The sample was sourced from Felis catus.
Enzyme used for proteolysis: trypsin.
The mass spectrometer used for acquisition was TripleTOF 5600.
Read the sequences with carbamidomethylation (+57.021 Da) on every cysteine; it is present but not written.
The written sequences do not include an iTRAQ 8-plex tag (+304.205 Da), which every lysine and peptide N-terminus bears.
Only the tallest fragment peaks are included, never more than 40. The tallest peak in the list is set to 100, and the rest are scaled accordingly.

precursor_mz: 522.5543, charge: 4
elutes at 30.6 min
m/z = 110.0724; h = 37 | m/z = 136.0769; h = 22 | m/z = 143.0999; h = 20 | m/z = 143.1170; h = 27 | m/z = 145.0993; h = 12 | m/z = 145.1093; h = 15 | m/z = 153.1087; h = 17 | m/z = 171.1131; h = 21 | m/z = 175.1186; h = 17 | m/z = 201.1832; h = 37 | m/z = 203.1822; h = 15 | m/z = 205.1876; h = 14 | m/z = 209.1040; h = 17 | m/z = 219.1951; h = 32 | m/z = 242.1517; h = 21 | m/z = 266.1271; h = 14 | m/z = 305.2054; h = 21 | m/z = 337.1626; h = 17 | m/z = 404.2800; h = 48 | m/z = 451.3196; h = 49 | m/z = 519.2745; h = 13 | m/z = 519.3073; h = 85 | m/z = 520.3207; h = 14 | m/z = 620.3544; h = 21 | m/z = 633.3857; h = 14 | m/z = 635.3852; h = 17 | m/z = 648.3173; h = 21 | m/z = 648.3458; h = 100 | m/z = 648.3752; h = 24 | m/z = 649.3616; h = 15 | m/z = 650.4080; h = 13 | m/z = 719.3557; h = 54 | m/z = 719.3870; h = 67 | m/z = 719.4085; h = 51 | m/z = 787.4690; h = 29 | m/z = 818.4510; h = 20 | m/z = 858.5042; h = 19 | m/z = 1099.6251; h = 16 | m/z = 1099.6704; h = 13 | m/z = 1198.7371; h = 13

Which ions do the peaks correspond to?
451.3196 [y1], 650.4080 [y3], 787.4690 [y4], 858.5042 [y5], 1099.6704 [y7], 1198.7371 [y8], 635.3852 [y9²⁺], 404.2800 [b1], 519.3073 [b2], 648.3458 [b3], 719.3870 [b4], 818.4510 [b5], 719.4085 [b11²⁺], 633.3857 [y3-NH3], 620.3544 [a3], 143.1170 [int(AV-CO)], 171.1131 [int(AV)], 209.1040 [int(AH)], 242.1517 [int(LQ)], 337.1626 [int(QAH)], 110.0724 [imm(H)]

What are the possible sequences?
VDEAVAVLQAHQAK
Est. probability: 99%

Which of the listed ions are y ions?
y1, y3, y4, y5, y7, y8 and y9.

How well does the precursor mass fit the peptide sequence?
Calc. m/z 522.5572, error -5.5 ppm.

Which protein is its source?
Polyadenylate-binding protein (PABPC1, A0ABI7ZEA1), residues 607 to 620.